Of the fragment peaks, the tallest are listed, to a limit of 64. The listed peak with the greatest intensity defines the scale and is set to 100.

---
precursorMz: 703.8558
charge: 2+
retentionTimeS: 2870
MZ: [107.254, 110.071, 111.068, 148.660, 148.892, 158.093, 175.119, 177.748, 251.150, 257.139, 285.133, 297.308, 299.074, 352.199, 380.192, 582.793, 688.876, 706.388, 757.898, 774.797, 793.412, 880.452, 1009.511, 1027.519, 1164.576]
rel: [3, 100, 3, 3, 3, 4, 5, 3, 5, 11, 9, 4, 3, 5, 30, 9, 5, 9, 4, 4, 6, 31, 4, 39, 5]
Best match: [Acetyl]-SIHFSSPVFTSR
Match probability: 98%
Modifications: acetylation on the N-terminus | Monoisotopic mass: 1405.6990 Da | Mass error: -1.4 ppm | Bonds covered: 6 of 11 | Protein: Keratin, type II cytoskeletal 7 (KRT7, P08729) | Residues: 2-13 | Taxon: Homo sapiens | Order not fixed by the main ion series: S1-I2, P7-S11
Peak annotations:
mz,ion
175.12,y1
706.39,y6
793.41,y7
880.45,y8
1027.52,y9
1164.58,y10
582.79,y10(2+)
380.19,b3
158.09,y1-NH3
1009.51,y9-H2O
352.20,a3
251.15,int. IH
257.14,int. HF-CO
285.13,int. HF
110.07,immonium H

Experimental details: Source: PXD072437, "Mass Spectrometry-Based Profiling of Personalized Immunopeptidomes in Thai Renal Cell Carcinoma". The sample comes from Homo sapiens. Immunopeptidomes of renal cell carcinoma tumours from 13 patients were profiled to find tumour-specific HLA class I ligands and neoantigens. Patient exome sequencing gave personalised protein databases. Peptides were identified by database search and de novo sequencing, and each tumour's peptides were fractionated and run as a fraction series. The sample: material: kidney tumour tissue; clinical group: renal cell carcinoma; extract: HLA class I immunopeptides (W6/32 immunoprecipitation); fraction: 5. No digest: the peptides were measured without adding a protease. Instrument for these spectra: Q Exactive HF.